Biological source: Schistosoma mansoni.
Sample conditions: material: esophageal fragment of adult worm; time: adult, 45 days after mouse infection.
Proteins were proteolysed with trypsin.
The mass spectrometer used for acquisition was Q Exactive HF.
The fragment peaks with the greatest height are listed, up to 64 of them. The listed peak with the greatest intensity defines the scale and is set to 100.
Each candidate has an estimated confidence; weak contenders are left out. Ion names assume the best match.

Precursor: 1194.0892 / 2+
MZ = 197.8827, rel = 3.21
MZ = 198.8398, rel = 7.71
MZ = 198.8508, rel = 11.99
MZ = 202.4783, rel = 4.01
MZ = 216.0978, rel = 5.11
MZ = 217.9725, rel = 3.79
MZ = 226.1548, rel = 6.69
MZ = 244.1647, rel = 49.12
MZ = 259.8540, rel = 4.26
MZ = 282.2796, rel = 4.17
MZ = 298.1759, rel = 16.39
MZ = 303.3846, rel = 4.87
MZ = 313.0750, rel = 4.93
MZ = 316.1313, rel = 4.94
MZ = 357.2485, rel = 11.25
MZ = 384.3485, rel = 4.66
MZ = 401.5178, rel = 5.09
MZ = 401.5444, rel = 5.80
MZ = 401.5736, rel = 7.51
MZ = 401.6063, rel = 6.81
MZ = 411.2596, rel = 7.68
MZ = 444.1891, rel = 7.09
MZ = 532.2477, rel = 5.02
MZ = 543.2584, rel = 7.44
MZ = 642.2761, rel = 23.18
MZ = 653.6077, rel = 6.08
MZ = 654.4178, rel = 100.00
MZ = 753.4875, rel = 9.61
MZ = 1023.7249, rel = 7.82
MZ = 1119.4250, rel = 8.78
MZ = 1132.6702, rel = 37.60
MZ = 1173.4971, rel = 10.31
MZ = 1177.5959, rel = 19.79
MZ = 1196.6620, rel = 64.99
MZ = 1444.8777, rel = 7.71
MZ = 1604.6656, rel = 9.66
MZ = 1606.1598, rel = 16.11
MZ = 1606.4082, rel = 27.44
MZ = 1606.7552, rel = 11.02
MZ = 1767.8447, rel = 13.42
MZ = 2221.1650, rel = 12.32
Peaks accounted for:
| m/z | ion |
|---|---|
| 216.0978 | b2 |
| 226.1548 | y2-H2O |
| 244.1647 | y2 |
| 298.1759 | int. VPT |
| 316.1313 | int. PM[+15.9949]A |
| 357.2485 | y3 |
| 411.2596 | int. PTVL |
| 444.1891 | int. PM[+15.9949]AQ |
| 543.2584 | int. PM[+15.9949]AQV |
| 642.2761 | b6-NH3 |
| 654.4178 | y6 |
| 753.4875 | y7 |
| 1132.6702 | y11-CH4SO |
| 1173.4971 | b11-H2O |
| 1196.6620 | y11 |
Candidate sequences: {"QSVENTSTQTDPM[+15.9949]AQVPTVLPK": 0.90}
Molecular formula: C100H167N27O38S
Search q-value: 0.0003
Order taken from the database: Q1-S2, V3-D11, P12-Q15, P17-V19, P21-K22